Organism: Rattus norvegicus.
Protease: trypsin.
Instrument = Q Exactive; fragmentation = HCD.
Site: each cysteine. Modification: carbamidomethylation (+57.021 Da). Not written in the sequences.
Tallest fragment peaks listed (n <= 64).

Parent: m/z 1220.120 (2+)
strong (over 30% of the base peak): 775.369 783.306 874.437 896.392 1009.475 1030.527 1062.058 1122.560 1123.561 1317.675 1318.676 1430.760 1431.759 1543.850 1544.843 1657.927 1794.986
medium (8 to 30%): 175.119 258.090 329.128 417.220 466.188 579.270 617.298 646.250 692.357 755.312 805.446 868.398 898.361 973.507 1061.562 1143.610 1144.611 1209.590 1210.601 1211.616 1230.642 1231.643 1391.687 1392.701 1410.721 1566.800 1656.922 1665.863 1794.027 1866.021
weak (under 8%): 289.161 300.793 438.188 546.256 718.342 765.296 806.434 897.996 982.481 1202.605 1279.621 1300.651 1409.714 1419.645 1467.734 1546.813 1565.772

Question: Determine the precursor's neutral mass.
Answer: 2438.225 Da, obtained as 2 × (m/z − 1.00728).

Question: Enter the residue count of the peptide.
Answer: A total of 23 residues.

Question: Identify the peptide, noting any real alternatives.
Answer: STEPCAHLLISSIGVVGTAEQNR (very strong, 99%)

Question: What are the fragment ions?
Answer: {"175.119": "y1", "289.161": "y2", "417.220": "y3", "546.256": "y4", "617.298": "y5", "718.342": "y6", "775.369": "y7", "874.437": "y8", "973.507": "y9", "1030.527": "y10", "1143.610": "y11", "1230.642": "y12", "1317.675": "y13", "1430.760": "y14", "1543.850": "y15", "1656.922": "y16", "1061.562": "y20(2+)", "646.250": "b6", "783.306": "b7", "896.392": "b8", "1009.475": "b9", "1122.560": "b10", "1209.590": "b11", "1409.714": "b13", "1300.651": "y13-17", "765.296": "b7-18", "1391.687": "b13-18", "755.312": "a7", "868.398": "a8", "1211.616": "p-17(2+)", "258.090": "internal PC", "329.128": "internal PCA", "466.188": "internal PCAH", "579.270": "internal PCAHL", "692.357": "internal PCAHLL", "1123.561": "b10 13C", "1144.611": "y11 13C", "1210.601": "b11 13C", "1231.643": "y12 13C", "1318.676": "y13 13C", "1392.701": "b13-18 13C", "1410.721": "b13 13C", "1431.759": "y14 13C"}

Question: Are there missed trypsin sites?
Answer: There are none.

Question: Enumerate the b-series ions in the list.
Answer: b6, b7, b8, b9, b10, b11 and b13.